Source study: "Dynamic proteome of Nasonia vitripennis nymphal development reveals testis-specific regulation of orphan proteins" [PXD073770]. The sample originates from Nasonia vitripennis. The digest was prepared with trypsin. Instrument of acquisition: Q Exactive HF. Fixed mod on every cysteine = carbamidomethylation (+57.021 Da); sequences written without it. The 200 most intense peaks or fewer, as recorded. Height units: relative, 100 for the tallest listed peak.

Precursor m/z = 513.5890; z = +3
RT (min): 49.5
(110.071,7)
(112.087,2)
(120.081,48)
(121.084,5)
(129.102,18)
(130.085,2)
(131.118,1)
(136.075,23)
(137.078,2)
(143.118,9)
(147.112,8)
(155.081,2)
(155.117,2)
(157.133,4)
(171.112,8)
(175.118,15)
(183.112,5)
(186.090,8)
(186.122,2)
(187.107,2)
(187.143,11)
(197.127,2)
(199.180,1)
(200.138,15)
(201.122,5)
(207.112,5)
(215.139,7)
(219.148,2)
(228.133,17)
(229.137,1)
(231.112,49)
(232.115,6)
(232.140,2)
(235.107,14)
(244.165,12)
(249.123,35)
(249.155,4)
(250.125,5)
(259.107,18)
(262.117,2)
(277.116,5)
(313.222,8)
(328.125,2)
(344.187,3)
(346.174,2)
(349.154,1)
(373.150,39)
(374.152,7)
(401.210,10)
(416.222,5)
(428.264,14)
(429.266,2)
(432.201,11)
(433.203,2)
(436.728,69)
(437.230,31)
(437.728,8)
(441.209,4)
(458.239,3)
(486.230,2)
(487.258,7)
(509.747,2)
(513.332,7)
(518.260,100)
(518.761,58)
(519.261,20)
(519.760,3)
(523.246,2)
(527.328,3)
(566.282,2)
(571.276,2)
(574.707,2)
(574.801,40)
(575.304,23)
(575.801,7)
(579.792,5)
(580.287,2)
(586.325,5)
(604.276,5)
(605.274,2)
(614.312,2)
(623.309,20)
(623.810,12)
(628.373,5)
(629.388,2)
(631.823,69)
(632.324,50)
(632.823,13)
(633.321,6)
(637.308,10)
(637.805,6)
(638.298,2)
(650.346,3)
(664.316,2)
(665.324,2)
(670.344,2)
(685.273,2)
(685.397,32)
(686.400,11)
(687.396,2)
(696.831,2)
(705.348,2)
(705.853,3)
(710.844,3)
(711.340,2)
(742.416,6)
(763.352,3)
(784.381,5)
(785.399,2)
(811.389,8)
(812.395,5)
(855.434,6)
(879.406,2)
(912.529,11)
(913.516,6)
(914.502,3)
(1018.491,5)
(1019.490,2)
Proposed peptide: EFNLYANVRPCR
Est. probability: 0.99
Could also be: -
Molecular formula: C67H103N21O19S; Error: -0.5 ppm; Source protein: Isocitrate dehydrogenase [NAD] subunit, mitochondrial (100115212, A0A7M7Q8T7); Taxon: Nasonia vitripennis; Observed mass: 1537.745 Da; Stretches of unproven order: E1-F2, V8-R9, P10-C11
Peak annotations: 112.087 -> imm R-NH3; 120.081 -> imm F; 121.084 -> imm F isotope; 136.075 -> imm Y; 137.078 -> imm Y isotope; 175.118 -> y1; 200.138 -> int NL-CO; 207.112 -> int YA-CO; 228.133 -> int NL; 229.137 -> int NL isotope; 235.107 -> int YA; 249.123 -> a2; 250.125 -> a2 isotope; 259.107 -> b2-H2O; 262.117 -> int FN; 277.116 -> b2; 344.187 -> y5(2+); 373.150 -> b3-H2O; 374.152 -> b3-H2O isotope; 401.210 -> y6(2+); 432.201 -> y3; 433.203 -> y3 isotope; 436.728 -> y7(2+); 437.230 -> y7(2+) isotope; 437.728 -> y7(2+) 2nd isotope; 486.230 -> b4-H2O; 509.747 -> y8-NH3(2+); 518.260 -> y8(2+); 518.761 -> y8(2+) isotope; 519.261 -> y8(2+) 2nd isotope; 519.760 -> y8(2+) 3rd isotope; 566.282 -> y9-NH3(2+); 571.276 -> y4-NH3; 574.801 -> y9(2+); 575.304 -> y9(2+) isotope; 575.801 -> y9(2+) 2nd isotope; 623.309 -> y10-NH3(2+); 623.810 -> y10-NH3(2+) isotope; 631.823 -> y10(2+); 632.324 -> y10(2+) isotope; 632.823 -> y10(2+) 2nd isotope; 633.321 -> y10(2+) 3rd isotope; 670.344 -> y5-NH3; 784.381 -> y6-NH3; 1018.491 -> y8-NH3; 1019.490 -> y8-NH3 isotope